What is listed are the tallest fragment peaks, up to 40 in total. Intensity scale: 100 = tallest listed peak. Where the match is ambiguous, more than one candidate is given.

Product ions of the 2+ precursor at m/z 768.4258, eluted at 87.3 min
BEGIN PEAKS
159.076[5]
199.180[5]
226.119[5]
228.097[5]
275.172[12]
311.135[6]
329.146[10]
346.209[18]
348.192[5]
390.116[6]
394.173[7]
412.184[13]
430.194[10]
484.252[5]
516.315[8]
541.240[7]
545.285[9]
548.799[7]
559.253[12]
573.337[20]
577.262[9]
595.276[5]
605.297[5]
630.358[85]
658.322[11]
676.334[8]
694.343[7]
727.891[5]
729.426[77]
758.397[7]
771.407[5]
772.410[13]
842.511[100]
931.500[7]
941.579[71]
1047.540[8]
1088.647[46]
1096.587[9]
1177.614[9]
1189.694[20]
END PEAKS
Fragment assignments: 275.172 -> y3; 346.209 -> y4; 516.315 -> y6; 573.337 -> y7; 630.358 -> y8; 729.426 -> y9; 842.511 -> y10; 941.579 -> y11; 1088.647 -> y12; 1189.694 -> y13; 159.076 -> b2; 595.276 -> b6; 694.343 -> b7; 228.097 -> b3-18; 329.146 -> b4-18; 430.194 -> b5-18; 577.262 -> b6-18; 676.334 -> b7-18; 348.192 -> int TFV
Call: ASSTTFVIVGGGLAGAK, 0.99
Molecular formula: C68H114N18O22 | Error: +1.0 ppm | Explained intensity: 77% | Bonds covered: 11 of 16 | Protein: Probable reductase (Rv1869c, P95146) | Position in protein: 2-18 | Measured neutral mass: 1534.837 Da | Order not shown by the fragments: A1-S2, S3-T4, G12-L13, G15-K17

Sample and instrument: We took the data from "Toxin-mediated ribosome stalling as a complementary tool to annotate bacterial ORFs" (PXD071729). Origin (species): Mycobacterium tuberculosis H37Rv. The proteins were cleaved with trypsin. The mass spectrometer used for acquisition was Orbitrap Eclipse.